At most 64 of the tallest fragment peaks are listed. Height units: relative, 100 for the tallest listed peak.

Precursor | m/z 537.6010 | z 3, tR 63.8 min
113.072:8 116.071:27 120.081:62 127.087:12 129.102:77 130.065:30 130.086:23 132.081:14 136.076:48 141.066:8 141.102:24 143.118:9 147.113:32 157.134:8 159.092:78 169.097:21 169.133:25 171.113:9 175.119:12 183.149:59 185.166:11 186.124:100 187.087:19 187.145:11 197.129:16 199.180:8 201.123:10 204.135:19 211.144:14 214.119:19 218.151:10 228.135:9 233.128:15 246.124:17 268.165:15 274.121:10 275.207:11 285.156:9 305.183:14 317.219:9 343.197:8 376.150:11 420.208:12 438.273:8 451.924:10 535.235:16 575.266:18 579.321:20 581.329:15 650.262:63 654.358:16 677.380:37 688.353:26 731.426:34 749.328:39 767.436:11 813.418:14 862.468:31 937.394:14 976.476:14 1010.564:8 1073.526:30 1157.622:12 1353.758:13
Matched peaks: y(1) (147.113) | y(2) (218.151) | y(3) (305.183) | y(4) (420.208) | y(5) (535.235) | y(6) (650.262) | y(7) (749.328) | y(9) (937.394) | b(6) (731.426) | b(7) (862.468) | y(1)-18 (129.102) | y(1)-17 (130.086) | y(2)-17 (201.123) | b(2)-17 (211.144) | imm F (120.081) | imm W (159.092)
Suggested sequence: KVFLWGMVDDDSAK, 0.99
Modifications: none | Elemental formula: C73H111N17O22S | Precursor error: +0.1 ppm | Intensity explained: 37% | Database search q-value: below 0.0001 | Order taken from the database: K1-W5

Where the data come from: Organism: Maribacter sp. MAR_2009_72. Enzyme: trypsin. Fragmentation: HCD; instrument: Q Exactive HF.